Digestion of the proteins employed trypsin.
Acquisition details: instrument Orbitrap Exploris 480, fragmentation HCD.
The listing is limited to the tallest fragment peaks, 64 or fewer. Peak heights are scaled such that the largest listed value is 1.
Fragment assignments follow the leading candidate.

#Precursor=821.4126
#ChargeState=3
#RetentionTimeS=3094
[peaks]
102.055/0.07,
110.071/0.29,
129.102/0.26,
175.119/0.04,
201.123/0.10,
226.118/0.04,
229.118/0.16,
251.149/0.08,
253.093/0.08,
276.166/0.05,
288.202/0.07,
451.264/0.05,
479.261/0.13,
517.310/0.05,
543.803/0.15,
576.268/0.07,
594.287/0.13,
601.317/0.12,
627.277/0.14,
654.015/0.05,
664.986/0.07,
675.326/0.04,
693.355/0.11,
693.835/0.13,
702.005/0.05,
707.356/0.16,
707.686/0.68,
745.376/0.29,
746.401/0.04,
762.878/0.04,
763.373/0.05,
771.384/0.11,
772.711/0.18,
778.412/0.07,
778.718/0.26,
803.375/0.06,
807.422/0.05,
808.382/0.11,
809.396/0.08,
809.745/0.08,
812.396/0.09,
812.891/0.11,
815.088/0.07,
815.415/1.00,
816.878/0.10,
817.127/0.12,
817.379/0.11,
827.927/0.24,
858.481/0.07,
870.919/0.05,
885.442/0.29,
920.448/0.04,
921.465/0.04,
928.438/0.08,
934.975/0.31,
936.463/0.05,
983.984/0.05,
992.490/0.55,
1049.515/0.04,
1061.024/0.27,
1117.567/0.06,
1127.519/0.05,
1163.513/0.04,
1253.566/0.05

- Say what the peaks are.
  y4 = 517.31 | y10²⁺ = 543.80 | y11²⁺ +D = 601.32 | y13²⁺ +PD = 707.36 | y14²⁺ +Q = 771.38 | y15²⁺ +I = 827.93 | y16²⁺ +D = 885.44 | y17²⁺ +V = 934.98 | y18²⁺ +D = 992.49 | y19²⁺ +H = 1061.02 | y20²⁺ +I = 1117.57 | y20³⁺ = 745.38 | b2 +EV = 229.12 | b4 +IH = 479.26 | b5 +D = 594.29 | b6 +V = 693.36 | b7 +D = 808.38 | b8 +I = 921.47 | b9 +Q = 1049.52 | y1-H2O = 129.10 | y14-NH3²⁺ = 762.88 | y18-NH3²⁺ = 983.98 | a1 = 102.06 | a2 = 201.12 | a4 = 451.26 | precursor-H2O³⁺ = 815.42 | internal QP = 226.12 | internal IH = 251.15 | internal HD = 253.09 | immonium H = 110.07

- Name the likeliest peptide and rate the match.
  EVIHDVDIQPDDAAAAREVRDK
ID confidence: 0.99